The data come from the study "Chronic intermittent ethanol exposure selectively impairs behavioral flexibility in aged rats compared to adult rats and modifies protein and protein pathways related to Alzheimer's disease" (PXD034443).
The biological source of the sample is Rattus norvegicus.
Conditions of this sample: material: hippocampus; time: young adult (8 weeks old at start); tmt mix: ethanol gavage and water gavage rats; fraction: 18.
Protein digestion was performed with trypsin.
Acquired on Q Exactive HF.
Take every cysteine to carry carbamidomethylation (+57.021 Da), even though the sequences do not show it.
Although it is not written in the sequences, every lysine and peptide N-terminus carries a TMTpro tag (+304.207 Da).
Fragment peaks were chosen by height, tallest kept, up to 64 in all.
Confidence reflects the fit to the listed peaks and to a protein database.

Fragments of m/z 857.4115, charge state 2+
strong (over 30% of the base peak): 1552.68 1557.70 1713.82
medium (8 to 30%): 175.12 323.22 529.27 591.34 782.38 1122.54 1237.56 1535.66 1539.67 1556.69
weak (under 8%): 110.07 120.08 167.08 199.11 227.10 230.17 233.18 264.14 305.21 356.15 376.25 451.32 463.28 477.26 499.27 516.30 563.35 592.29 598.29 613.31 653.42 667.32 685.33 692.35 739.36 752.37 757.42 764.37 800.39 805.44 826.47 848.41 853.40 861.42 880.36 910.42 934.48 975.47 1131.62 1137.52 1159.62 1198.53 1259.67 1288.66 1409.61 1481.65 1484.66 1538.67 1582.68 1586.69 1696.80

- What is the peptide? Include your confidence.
  GDDFNGSSNPLMR, probability 0.99

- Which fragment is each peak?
  175.12 is y1, 516.30 is y4, 861.42 is y8, 975.47 is y9, 1122.54 is y10, 1237.56 is y11, 477.26 is b2, 592.29 is b3, 739.36 is b4, 853.40 is b5, 910.42 is b6, 1198.53 is b9, 499.27 is y4-NH3, 613.31 is y5-NH3, 848.41 is precursor-H2O++, 1713.82 is precursor, 120.08 is imm F, 305.21 is cleaved tag

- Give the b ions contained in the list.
  b2, b3, b4, b5, b6 and b9.

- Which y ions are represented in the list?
  y1, y4, y8, y9, y10 and y11.